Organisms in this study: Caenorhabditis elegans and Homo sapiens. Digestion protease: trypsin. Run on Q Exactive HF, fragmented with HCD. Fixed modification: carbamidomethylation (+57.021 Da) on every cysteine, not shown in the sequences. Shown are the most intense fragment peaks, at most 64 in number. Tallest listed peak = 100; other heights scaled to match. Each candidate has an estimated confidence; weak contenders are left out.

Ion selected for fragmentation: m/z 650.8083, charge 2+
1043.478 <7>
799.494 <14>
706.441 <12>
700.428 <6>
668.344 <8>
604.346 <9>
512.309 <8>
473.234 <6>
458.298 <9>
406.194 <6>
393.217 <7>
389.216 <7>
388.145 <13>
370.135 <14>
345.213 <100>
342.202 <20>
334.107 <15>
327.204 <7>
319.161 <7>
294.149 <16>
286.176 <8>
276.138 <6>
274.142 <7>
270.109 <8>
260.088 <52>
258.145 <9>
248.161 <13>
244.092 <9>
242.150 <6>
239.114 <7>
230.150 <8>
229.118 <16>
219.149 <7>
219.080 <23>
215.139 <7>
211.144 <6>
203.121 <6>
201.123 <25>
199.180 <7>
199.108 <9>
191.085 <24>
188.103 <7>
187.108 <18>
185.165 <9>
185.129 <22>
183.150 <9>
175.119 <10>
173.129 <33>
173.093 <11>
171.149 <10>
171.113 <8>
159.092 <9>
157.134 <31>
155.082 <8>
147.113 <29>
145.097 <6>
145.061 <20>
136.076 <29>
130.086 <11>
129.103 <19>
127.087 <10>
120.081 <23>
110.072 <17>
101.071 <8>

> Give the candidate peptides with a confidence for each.
* M[Oxidation]ADWLFQVM[Oxidation]K: 99%

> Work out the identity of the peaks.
{"147.113": "y1", "191.085": "a2", "219.080": "b2", "120.081": "imm. F", "129.103": "y1-H2O", "294.149": "y2", "334.107": "b3", "130.086": "y1-NH3", "604.346": "y5-CH4SO", "159.092": "imm. W", "155.082": "b2-CH4SO", "668.344": "y5", "230.150": "y2-CH4SO", "101.071": "imm. Q", "270.109": "b3-CH4SO", "393.217": "y3", "276.138": "y2-H2O"}

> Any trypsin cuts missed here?
There are none.

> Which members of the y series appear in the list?
y1, y2, y3 and y5.